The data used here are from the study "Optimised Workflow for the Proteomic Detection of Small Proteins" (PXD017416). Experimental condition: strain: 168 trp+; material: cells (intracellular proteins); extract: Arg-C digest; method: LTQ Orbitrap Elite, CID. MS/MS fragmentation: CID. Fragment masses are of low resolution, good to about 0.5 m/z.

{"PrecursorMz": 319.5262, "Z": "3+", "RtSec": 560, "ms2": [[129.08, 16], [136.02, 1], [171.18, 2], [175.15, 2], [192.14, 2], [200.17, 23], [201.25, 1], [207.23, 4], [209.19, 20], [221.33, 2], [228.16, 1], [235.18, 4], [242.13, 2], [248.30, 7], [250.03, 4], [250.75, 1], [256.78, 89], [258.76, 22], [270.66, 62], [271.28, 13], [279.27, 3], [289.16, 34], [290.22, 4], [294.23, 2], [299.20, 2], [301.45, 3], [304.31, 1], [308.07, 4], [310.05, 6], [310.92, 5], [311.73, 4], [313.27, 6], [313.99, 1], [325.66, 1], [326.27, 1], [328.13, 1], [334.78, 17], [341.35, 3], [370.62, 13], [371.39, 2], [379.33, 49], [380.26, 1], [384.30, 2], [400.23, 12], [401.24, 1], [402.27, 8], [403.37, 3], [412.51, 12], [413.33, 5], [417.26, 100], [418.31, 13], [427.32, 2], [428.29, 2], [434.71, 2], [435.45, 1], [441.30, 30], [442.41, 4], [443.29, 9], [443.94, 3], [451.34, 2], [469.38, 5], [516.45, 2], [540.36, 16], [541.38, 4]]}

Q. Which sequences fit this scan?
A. AKLGAVQNR (confidence 99%)

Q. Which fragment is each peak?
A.
| m/z | ion |
|---|---|
| 200.17 | b2 |
| 209.19 | y3 2+ |
| 258.76 | y4 2+ |
| 270.66 | b6 2+ |
| 289.16 | y2 |
| 294.23 | y5 2+ |
| 313.27 | b3 |
| 334.78 | b7 2+ |
| 379.33 | y7 2+ |
| 400.23 | y3-NH3 |
| 401.24 | y3-NH3 isotope |
| 417.26 | y3 |
| 418.31 | y3 isotope |
| 441.30 | b5 |
| 442.41 | b5 isotope |
| 443.29 | y8 2+ |
| 540.36 | b6 |
| 541.38 | b6 isotope |

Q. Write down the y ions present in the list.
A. y2, y3, y4, y5, y7 and y8.